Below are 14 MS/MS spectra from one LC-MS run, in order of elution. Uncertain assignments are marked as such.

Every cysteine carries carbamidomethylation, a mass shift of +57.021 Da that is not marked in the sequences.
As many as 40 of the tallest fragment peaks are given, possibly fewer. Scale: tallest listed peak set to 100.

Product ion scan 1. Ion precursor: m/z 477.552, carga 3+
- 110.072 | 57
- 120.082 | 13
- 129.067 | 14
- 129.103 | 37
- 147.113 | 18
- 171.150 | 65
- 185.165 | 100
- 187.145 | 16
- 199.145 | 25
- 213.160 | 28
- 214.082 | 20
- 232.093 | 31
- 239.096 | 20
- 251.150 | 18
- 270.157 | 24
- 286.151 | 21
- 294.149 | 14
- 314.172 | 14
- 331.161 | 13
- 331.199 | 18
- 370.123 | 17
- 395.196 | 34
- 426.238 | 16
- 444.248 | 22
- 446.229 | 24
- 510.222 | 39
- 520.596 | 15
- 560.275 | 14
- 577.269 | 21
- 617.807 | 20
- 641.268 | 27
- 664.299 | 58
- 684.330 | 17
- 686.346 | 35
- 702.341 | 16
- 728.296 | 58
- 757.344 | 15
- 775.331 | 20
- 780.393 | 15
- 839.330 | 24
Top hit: VISSGMQSMDTM(ox)K
Confidence in the match: 99%
Formula: C56H99N15O22S3
Share of listed intensity explained: 55%
Measured neutral mass: 1429.634 Da
Residues the ladder does not order: V1-I2, S3-G5, M6-Q7
Explained peaks:
m/z 129.103: y1-18
m/z 147.113: y1
m/z 185.165: a2
m/z 213.160: b2
m/z 214.082: int. SSG-18
m/z 232.093: int. SSG
m/z 294.149: y2
m/z 331.199: y3-64
m/z 395.196: y3
m/z 426.238: b5-18
m/z 444.248: b5
m/z 446.229: y4-64
m/z 510.222: y4
m/z 577.269: y5-64
m/z 641.268: y5
m/z 664.299: y6-64
m/z 728.296: y6
m/z 839.330: y7-17

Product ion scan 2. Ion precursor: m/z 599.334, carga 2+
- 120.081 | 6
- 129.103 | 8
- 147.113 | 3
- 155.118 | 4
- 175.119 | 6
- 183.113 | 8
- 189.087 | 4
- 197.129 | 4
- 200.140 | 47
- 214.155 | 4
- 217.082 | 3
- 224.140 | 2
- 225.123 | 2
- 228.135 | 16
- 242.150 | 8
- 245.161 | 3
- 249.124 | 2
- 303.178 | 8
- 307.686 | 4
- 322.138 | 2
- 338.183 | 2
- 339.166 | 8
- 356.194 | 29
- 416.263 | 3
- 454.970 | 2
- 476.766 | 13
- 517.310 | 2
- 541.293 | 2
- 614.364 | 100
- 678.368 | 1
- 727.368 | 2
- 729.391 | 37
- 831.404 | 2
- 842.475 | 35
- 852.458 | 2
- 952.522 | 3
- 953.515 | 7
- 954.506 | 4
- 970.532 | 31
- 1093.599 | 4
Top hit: NLQIDPTIQR
Confidence in the match: 99%
Formula: C51H88N16O17
Share of listed intensity explained: 84%
Measured neutral mass: 1196.653 Da
Residues the ladder does not order: N1-L2
Explained peaks:
m/z 175.119: y1
m/z 200.140: a2
m/z 214.155: int. LQ-28
m/z 228.135: b2
m/z 242.150: int. LQ
m/z 303.178: y2
m/z 307.686: y5^2
m/z 338.183: b3-18
m/z 339.166: b3-17
m/z 356.194: b3
m/z 416.263: y3
m/z 476.766: y8-18^2
m/z 517.310: y4
m/z 614.364: y5
m/z 729.391: y6
m/z 842.475: y7
m/z 952.522: y8-18
m/z 953.515: y8-17
m/z 970.532: y8

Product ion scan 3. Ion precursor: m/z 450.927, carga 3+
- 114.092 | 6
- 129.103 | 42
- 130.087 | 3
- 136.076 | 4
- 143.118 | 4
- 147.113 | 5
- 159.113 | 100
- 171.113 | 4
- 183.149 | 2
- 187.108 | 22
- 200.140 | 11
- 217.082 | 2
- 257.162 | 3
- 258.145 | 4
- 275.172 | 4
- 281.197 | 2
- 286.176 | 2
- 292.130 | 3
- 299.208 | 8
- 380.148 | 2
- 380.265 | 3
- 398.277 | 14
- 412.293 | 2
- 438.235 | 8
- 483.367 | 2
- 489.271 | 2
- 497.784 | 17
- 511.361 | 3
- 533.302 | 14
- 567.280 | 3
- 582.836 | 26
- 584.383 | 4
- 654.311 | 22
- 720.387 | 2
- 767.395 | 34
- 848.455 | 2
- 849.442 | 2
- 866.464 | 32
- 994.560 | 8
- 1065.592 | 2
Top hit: no peptide assigned
Measured neutral mass: 1349.759 Da

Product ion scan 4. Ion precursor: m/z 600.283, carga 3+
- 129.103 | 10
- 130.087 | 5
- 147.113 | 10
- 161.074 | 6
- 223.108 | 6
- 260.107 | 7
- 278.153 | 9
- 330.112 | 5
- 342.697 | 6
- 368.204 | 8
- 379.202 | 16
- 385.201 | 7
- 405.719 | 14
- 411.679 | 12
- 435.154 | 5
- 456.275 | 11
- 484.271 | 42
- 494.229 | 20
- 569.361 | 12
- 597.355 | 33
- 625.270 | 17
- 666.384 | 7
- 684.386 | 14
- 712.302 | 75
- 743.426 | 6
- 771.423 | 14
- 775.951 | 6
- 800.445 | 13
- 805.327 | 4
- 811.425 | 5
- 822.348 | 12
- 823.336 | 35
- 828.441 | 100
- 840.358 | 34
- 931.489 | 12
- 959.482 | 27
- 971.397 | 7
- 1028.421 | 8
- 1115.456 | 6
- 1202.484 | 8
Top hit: RPMVISSGMQSMDTMK
Confidence in the match: 99%
Formula: C72H127N21O24S4
Share of listed intensity explained: 93%
Measured neutral mass: 1797.827 Da
Residues the ladder does not order: R1-M3
Explained peaks:
m/z 129.103: y1-18
m/z 130.087: y1-17
m/z 147.113: y1
m/z 260.107: int. MQ
m/z 278.153: y2
m/z 342.697: b6^2
m/z 379.202: y3
m/z 385.201: b3
m/z 405.719: b8-18^2
m/z 411.679: y7-18^2
m/z 435.154: int. SMDT
m/z 456.275: a4
m/z 484.271: b4
m/z 494.229: y4
m/z 569.361: a5
m/z 597.355: b5
m/z 625.270: y5
m/z 684.386: b6
m/z 712.302: y6
m/z 743.426: a7
m/z 771.423: b7
m/z 800.445: a8
m/z 822.348: y7-18
m/z 823.336: y7-17
m/z 828.441: b8
m/z 840.358: y7
m/z 931.489: a9
m/z 959.482: b9
m/z 971.397: y8
m/z 1028.421: y9
m/z 1115.456: y10
m/z 1202.484: y11

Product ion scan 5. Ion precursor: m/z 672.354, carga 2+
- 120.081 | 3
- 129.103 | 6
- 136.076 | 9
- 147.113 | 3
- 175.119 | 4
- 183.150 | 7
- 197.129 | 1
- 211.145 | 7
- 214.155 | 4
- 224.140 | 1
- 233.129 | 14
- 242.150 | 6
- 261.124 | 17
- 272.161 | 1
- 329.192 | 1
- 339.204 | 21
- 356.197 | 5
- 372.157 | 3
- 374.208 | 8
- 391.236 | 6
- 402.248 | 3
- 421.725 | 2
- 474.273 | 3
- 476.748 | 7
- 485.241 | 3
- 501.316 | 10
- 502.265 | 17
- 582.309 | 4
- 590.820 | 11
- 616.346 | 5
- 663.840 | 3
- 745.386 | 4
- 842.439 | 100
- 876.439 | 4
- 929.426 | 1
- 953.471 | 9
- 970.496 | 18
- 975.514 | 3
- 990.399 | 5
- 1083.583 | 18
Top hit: YPLQPEDVNLR
Confidence in the match: 99%
Formula: C60H94N16O19
Share of listed intensity explained: 89%
Measured neutral mass: 1342.693 Da
Residues the ladder does not order: N9-L10
Explained peaks:
m/z 136.076: imm(Y)
m/z 175.119: y1
m/z 183.150: int. PL-28
m/z 211.145: int. PL
m/z 214.155: int. LQ-28
m/z 233.129: a2
m/z 242.150: int. LQ
m/z 261.124: b2
m/z 339.204: int. PLQ
m/z 356.197: b3-18
m/z 374.208: b3
m/z 402.248: y3
m/z 421.725: y7^2
m/z 474.273: a4
m/z 476.748: y8-18^2
m/z 485.241: b4-17
m/z 501.316: y4
m/z 502.265: b4
m/z 582.309: y10-17^2
m/z 590.820: y10^2
m/z 616.346: y5
m/z 663.840: parent-17^2
m/z 745.386: y6
m/z 842.439: y7
m/z 953.471: y8-17
m/z 970.496: y8
m/z 1083.583: y9

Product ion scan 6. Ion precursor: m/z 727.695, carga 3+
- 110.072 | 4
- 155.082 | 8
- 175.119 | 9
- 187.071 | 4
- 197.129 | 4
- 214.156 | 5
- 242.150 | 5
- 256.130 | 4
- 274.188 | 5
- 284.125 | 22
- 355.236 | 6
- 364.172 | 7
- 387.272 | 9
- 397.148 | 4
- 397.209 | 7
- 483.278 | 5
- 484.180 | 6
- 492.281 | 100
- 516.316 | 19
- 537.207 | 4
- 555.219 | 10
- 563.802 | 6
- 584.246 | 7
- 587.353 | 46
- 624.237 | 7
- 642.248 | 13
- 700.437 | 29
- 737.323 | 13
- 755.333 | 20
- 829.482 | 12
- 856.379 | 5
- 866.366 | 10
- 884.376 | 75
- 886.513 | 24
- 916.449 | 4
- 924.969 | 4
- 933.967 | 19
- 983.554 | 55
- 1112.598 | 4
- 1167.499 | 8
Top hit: WKGSDHSASLEPGELAELVR
Confidence in the match: 90%
Formula: C95H149N27O32
Share of listed intensity explained: 60%
Measured neutral mass: 2180.063 Da
Residues the ladder does not order: W1-K2, G3-L10, P12-G13
Explained peaks:
m/z 110.072: imm(H)
m/z 155.082: int. PG
m/z 175.119: y1
m/z 187.071: int. GE
m/z 274.188: y2
m/z 284.125: int. EPG
m/z 387.272: y3
m/z 397.148: int. GSDH
m/z 397.209: int. LEPG
m/z 483.278: y9-18^2
m/z 492.281: y9^2
m/z 516.316: y4
m/z 587.353: y5
m/z 700.437: y6
m/z 829.482: y7
m/z 924.969: y18-18^2
m/z 933.967: y18^2
m/z 983.554: y9
m/z 1112.598: y10

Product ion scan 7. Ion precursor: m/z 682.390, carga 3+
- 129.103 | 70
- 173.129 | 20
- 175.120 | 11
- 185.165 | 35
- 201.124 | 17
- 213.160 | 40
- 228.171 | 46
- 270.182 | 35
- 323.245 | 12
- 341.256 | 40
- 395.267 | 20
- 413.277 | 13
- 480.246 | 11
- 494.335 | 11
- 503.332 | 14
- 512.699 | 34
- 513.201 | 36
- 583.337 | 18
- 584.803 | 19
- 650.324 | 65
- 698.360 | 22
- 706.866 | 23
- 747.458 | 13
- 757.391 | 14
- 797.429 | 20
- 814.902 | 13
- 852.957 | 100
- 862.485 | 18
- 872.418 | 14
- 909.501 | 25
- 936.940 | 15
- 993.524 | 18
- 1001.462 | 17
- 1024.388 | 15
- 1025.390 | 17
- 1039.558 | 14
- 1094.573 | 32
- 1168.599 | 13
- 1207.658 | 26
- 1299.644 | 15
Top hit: VKIPEGTILTMDMLTVKVG
Confidence in the match: 90%
Formula: C91H161N21O27S2
Share of listed intensity explained: 38%
Measured neutral mass: 2044.148 Da
Residues the ladder does not order: V1-K2, P4-I8, M13-L14, T15-G19
Explained peaks:
m/z 228.171: b2
m/z 323.245: b3-18
m/z 341.256: b3
m/z 503.332: y5
m/z 583.337: b11-18^2
m/z 706.866: b13-17^2
m/z 747.458: y7
m/z 852.957: y16^2
m/z 862.485: y8
m/z 909.501: y17^2
m/z 993.524: y9
m/z 1094.573: y10
m/z 1207.658: y11

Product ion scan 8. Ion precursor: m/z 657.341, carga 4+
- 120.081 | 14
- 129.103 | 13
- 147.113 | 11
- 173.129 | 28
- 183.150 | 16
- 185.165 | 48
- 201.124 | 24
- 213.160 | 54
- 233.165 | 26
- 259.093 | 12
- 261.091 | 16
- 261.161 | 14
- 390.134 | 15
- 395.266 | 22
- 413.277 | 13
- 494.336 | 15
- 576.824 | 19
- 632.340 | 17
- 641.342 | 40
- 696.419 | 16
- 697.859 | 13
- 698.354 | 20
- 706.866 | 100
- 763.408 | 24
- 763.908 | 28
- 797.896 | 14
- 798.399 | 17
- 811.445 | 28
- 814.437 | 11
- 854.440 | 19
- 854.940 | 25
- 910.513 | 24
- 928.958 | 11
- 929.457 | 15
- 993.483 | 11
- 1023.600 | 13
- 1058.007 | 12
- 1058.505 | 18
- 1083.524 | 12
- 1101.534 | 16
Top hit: VLVTVEEDDTIMEELVDNHGKKI
Confidence in the match: 99%
Formula: C113H188N28O41S
Share of listed intensity explained: 79%
Measured neutral mass: 2625.335 Da
Residues the ladder does not order: V1-L2, V3-T4, D8-T10, N18-I23
Explained peaks:
m/z 173.129: int. VT-28
m/z 185.165: a2
m/z 201.124: int. VT
m/z 213.160: b2
m/z 259.093: int. EE
m/z 261.091: int. ME
m/z 390.134: int. MEE
m/z 395.266: b4-18
m/z 413.277: b4
m/z 494.336: b5-18
m/z 576.824: y10^2
m/z 632.340: y11-18^2
m/z 641.342: y11^2
m/z 696.419: y6
m/z 697.859: y12-18^2
m/z 698.354: y12-17^2
m/z 706.866: y12^2
m/z 763.408: y13^2
m/z 763.908: y13^2 iso1
m/z 811.445: y7
m/z 910.513: y8
m/z 928.958: y16^2
m/z 929.457: y16^2 iso1
m/z 993.483: y17^2
m/z 1023.600: y9
m/z 1058.007: y18^2
m/z 1058.505: y18^2 iso1
m/z 1083.524: b10-18
m/z 1101.534: b10

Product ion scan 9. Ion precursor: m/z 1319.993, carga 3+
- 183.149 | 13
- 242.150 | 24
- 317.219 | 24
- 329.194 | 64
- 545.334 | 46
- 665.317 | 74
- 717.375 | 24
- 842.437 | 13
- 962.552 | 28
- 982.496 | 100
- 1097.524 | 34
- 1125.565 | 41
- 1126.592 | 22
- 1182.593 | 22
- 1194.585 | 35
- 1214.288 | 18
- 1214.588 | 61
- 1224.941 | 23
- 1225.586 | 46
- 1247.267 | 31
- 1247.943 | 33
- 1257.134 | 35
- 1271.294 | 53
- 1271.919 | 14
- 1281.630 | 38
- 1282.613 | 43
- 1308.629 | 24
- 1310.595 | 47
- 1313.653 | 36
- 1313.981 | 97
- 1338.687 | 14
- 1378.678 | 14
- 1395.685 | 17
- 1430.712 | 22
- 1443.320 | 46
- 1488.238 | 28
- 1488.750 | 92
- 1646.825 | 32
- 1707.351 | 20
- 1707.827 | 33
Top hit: LELELCPGRWVGGQHPCFIIAEIGQN(deam)HQGDLDVAK
Confidence in the match: 80%
Other candidates: LELELCPGRWVGGQHPCFIIAEIGQNHQ(deam)GDLDVAK, probability 5%
Measured neutral mass: 3956.957 Da
Explained peaks (first sequence):
m/z 317.219: y3
m/z 545.334: y5
m/z 717.375: y7
m/z 982.496: y9
m/z 1097.524: y10
m/z 1125.565: b19^2
m/z 1225.586: y11
m/z 1282.613: y12
m/z 1313.981: parent-18^3
m/z 1338.687: b23^2
m/z 1378.678: y13-17
m/z 1395.685: y13
m/z 1488.750: b26^2

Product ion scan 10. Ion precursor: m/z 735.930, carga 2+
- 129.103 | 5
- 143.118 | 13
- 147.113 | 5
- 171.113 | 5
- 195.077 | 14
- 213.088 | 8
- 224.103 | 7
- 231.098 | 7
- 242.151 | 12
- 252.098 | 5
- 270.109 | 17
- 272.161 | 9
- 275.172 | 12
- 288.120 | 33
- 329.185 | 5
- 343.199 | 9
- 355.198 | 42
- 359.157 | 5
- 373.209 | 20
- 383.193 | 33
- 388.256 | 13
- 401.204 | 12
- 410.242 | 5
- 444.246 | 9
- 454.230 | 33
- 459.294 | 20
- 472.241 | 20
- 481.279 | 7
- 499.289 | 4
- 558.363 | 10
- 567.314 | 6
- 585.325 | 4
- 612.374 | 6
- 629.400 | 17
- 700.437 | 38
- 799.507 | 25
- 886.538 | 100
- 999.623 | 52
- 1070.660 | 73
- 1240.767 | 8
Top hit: ETGIAISVAAVALGAK
Confidence in the match: 99%
Formula: C65H115N17O21
Share of listed intensity explained: 88%
Measured neutral mass: 1469.845 Da
Residues the ladder does not order: E1-T2, G14-A15
Explained peaks:
m/z 129.103: y1-18
m/z 143.118: int. GI-28
m/z 147.113: y1
m/z 171.113: int. GI
m/z 213.088: b2-18
m/z 231.098: b2
m/z 242.151: int. GIA
m/z 270.109: b3-18
m/z 272.161: int. TGI
m/z 275.172: y3
m/z 288.120: b3
m/z 329.185: int. SVAA
m/z 343.199: int. TGIA
m/z 373.209: a4
m/z 383.193: b4-18
m/z 388.256: y4
m/z 401.204: b4
m/z 444.246: a5
m/z 454.230: b5-18
m/z 459.294: y5
m/z 472.241: b5
m/z 558.363: y6
m/z 567.314: b6-18
m/z 585.325: b6
m/z 612.374: y7-17
m/z 629.400: y7
m/z 700.437: y8
m/z 799.507: y9
m/z 886.538: y10
m/z 999.623: y11
m/z 1070.660: y12
m/z 1240.767: y14

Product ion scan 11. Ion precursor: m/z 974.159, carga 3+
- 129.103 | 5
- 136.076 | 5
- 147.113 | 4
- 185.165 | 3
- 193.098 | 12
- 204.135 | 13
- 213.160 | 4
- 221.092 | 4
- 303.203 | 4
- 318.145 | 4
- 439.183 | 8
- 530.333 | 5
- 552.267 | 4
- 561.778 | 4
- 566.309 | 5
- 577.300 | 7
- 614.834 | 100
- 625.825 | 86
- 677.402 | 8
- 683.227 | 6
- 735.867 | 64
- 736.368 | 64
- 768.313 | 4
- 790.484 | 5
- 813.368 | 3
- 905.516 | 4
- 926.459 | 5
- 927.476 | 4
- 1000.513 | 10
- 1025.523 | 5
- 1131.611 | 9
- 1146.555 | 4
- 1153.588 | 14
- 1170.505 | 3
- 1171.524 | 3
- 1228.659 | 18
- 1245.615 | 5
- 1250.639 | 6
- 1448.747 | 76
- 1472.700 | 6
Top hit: (ac)-TMDMLTVKVGEPKGYPPEDIFNLVGK
Confidence in the match: 90%
Formula: C132H210N30O40S2
Share of listed intensity explained: 50%
Measured neutral mass: 2919.455 Da
Residues the ladder does not order: T1-K13, G14-Y15, P17-E18, N22-L23
Explained peaks:
m/z 129.103: y1-18
m/z 136.076: imm(Y)
m/z 147.113: y1
m/z 185.165: int. LV-28
m/z 193.098: int. GY-28
m/z 204.135: y2
m/z 213.160: int. LV
m/z 221.092: int. GY
m/z 303.203: y3
m/z 318.145: int. GYP
m/z 439.183: int. PPED
m/z 530.333: y5
m/z 552.267: int. PPEDI
m/z 566.309: y10^2
m/z 614.834: y11^2
m/z 677.402: y6
m/z 790.484: y7
m/z 905.516: y8
m/z 1131.611: y10
m/z 1228.659: y11
m/z 1448.747: y13

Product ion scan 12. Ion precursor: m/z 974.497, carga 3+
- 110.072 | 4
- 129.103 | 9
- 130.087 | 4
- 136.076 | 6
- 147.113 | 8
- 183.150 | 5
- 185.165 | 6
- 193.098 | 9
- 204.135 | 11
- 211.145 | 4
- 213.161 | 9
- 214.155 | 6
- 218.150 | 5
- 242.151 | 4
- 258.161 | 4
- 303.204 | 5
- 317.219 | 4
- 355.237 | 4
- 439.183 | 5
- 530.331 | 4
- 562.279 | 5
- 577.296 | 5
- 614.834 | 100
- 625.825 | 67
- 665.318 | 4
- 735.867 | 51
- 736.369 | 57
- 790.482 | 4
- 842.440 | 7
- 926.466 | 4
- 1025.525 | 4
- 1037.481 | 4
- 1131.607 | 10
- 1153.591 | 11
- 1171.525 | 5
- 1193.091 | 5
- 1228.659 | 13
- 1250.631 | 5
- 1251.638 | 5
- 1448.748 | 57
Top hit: (carb)-TMDMLTVKVGEPKGYPPEDIFNLVGK
Confidence in the match: 90%
Formula: C131H209N31O40S2
Share of listed intensity explained: 46%
Measured neutral mass: 2920.469 Da
Residues the ladder does not order: T1-K13, G14-Y15, P17-D19, I20-F21, N22-L23
Explained peaks:
m/z 129.103: y1-18
m/z 130.087: y1-17
m/z 136.076: imm(Y)
m/z 147.113: y1
m/z 185.165: int. LV-28
m/z 204.135: y2
m/z 213.161: int. LV
m/z 303.204: y3
m/z 439.183: int. PPED
m/z 530.331: y5
m/z 614.834: y11^2
m/z 790.482: y7
m/z 1131.607: y10
m/z 1228.659: y11
m/z 1448.748: y13

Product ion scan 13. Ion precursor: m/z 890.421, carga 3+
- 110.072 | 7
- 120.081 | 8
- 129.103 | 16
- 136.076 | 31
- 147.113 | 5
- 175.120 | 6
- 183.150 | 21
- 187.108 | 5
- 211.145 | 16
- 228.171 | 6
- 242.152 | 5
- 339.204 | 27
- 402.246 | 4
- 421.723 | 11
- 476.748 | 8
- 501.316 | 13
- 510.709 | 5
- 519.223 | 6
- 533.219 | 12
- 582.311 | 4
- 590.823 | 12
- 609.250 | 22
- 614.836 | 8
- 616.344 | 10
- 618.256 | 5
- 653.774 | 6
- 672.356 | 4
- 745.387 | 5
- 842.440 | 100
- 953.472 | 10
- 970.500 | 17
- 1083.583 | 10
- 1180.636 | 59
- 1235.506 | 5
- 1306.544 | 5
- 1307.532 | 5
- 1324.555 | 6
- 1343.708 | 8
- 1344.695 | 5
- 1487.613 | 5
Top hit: PNFCFLQCTSAYPLQPEDVNLR
Confidence in the match: 90%
Formula: C118H177N31O36S2
Share of listed intensity explained: 75%
Measured neutral mass: 2668.241 Da
Residues the ladder does not order: P1-A11, N20-L21
Explained peaks:
m/z 120.081: imm(F)
m/z 136.076: imm(Y)
m/z 175.120: y1
m/z 183.150: int. PL-28
m/z 211.145: int. PL
m/z 242.152: int. LQ
m/z 339.204: int. PLQ
m/z 402.246: y3
m/z 421.723: y7^2
m/z 476.748: y8-18^2
m/z 501.316: y4
m/z 582.311: y10-17^2
m/z 590.823: y10^2
m/z 616.344: y5
m/z 672.356: y11^2
m/z 745.387: y6
m/z 842.440: y7
m/z 953.472: y8-17
m/z 970.500: y8
m/z 1083.583: y9
m/z 1180.636: y10
m/z 1343.708: y11

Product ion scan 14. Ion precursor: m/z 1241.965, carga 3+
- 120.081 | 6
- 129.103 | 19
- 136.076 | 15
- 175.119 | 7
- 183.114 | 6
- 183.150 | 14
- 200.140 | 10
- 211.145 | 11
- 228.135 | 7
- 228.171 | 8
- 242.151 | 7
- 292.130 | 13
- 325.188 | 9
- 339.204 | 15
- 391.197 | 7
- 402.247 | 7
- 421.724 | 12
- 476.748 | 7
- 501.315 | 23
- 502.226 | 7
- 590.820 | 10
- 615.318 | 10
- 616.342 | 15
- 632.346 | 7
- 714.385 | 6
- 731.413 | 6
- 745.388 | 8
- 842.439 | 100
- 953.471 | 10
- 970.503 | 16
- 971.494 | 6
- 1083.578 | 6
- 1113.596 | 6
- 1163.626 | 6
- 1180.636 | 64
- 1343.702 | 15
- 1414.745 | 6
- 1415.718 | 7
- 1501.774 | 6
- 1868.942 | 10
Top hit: VYQIVKPLNPNFCFLQCTSAYPLQPEDVNLR
Confidence in the match: 90%
Formula: C169H259N43O48S2
Share of listed intensity explained: 82%
Measured neutral mass: 3722.873 Da
Residues the ladder does not order: V1-Q3, I4-T18, N29-L30
Explained peaks:
m/z 120.081: imm(F)
m/z 136.076: imm(Y)
m/z 175.119: y1
m/z 183.150: int. PL-28
m/z 200.140: int. LN-28
m/z 211.145: int. PL
m/z 228.135: int. LN
m/z 228.171: int. VK
m/z 242.151: int. QI
m/z 292.130: int. YQ
m/z 325.188: int. PLN
m/z 339.204: int. PLQ
m/z 391.197: b3
m/z 402.247: y3
m/z 421.724: y7^2
m/z 476.748: y8-18^2
m/z 501.315: y4
m/z 590.820: y10^2
m/z 616.342: y5
m/z 745.388: y6
m/z 842.439: y7
m/z 953.471: y8-17
m/z 970.503: y8
m/z 1083.578: y9
m/z 1180.636: y10
m/z 1343.702: y11
m/z 1414.745: y12
m/z 1501.774: y13

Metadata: Sample species: Homo sapiens. The spectra were recorded with HCD fragmentation.